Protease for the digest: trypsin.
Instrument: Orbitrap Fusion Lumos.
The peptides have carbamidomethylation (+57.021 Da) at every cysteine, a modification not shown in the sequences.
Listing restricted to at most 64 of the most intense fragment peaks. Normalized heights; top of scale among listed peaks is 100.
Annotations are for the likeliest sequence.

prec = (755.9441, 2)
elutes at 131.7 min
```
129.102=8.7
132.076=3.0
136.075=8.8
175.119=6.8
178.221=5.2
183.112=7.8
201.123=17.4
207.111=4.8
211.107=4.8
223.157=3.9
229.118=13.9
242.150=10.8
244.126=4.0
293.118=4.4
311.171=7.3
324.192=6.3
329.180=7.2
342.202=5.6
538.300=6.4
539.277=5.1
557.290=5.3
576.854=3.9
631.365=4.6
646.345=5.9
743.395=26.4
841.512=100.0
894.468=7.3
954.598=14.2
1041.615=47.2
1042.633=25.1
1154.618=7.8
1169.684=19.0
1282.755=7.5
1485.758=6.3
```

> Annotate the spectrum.
  175.12 y1
  631.37 y5
  841.51 y7
  954.60 y8
  1041.62 y9
  1169.68 y10
  1282.76 y11
  229.12 b2
  342.20 b3
  557.29 b5
  211.11 b2-H2O
  324.19 b3-H2O
  539.28 b5-H2O
  201.12 a2
  242.15 internal LQ
  311.17 internal LQS-H2O
  329.18 internal LQS

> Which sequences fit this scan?
EVLQSLPLTEIIR
Assignment confidence: very strong
Probable co-eluting peptide: GVSFYEVPPHLFAVADTVYR, 3+, precursor 756.39. Ions: b3 244.13, y4 538.30, y8 894.47, y10 1154.62